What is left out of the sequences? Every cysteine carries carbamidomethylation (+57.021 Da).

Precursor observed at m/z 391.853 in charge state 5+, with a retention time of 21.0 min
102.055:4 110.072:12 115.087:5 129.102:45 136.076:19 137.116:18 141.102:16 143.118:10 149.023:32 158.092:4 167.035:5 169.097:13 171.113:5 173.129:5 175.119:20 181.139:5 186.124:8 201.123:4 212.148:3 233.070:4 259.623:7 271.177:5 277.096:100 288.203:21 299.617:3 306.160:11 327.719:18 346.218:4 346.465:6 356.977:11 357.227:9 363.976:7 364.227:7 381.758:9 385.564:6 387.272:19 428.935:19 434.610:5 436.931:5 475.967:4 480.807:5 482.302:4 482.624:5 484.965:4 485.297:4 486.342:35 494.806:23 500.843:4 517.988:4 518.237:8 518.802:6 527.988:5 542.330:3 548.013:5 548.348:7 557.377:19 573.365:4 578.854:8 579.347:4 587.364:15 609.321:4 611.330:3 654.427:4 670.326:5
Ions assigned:
y1: 175.119
y2: 288.203
y3: 387.272
y4: 486.342
y5: 557.377
y6: 654.427
y6 2+: 327.719
y14 3+: 548.013
b2: 186.124
b11 3+: 434.610
y1-NH3: 158.092
y2-NH3: 271.177
b2-NH3: 169.097
immonium E: 102.055
immonium H: 110.072
y14 3+ isotope: 548.348
Peptide call: KGKPELRKKVHPAVVIR (prob. 99%)
Matched intensity: 28%
Bonds covered: 8 of 16
Protein: Large ribosomal subunit protein uL14 (RPL23, P62829)
Neutral mass: 1954.229 Da
Stretches of unproven order: K1-G2, P4-H11

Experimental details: Organism of origin: Homo sapiens. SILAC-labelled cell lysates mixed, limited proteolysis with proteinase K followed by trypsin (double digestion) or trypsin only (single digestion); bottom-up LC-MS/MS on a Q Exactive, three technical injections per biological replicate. Experimental condition: material: cell lysate; method: SILAC, Q Exactive; silac pair: MCF-10A vs MCF-7. Protease used: trypsin. The data were collected using HCD fragmentation.